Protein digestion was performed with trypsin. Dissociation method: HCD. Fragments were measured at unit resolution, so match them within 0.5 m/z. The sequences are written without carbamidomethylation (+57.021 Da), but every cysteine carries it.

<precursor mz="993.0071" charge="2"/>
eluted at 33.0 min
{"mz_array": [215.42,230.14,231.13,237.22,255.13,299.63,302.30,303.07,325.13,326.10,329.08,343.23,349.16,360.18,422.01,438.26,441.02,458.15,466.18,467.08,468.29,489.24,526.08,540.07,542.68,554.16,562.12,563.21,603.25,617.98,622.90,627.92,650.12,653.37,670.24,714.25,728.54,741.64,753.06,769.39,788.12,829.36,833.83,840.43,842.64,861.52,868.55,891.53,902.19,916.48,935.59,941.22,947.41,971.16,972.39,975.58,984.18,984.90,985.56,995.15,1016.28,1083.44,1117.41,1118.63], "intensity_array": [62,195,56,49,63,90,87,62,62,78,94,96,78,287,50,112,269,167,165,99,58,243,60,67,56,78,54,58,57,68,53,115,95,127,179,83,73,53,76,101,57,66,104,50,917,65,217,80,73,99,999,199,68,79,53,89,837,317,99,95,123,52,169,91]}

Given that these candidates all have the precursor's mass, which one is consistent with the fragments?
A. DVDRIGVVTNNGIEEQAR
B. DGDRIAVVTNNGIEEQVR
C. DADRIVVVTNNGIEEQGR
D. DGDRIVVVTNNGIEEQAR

C

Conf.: firm, 99%
What each peak is:
302.30,b3
343.23,y3-NH3
360.18,y3
441.02,b4-NH3
458.15,b4
489.24,y4
554.16,b5-NH3
627.92,b12++
653.37,b6-NH3
670.24,b6
714.25,y6-NH3
769.39,b7
840.43,a8
842.64,y15++
868.55,b8
935.59,y17++
984.18,parent-H2O++
984.90,parent-NH3++
1016.28,y9
1083.44,b10
1117.41,y10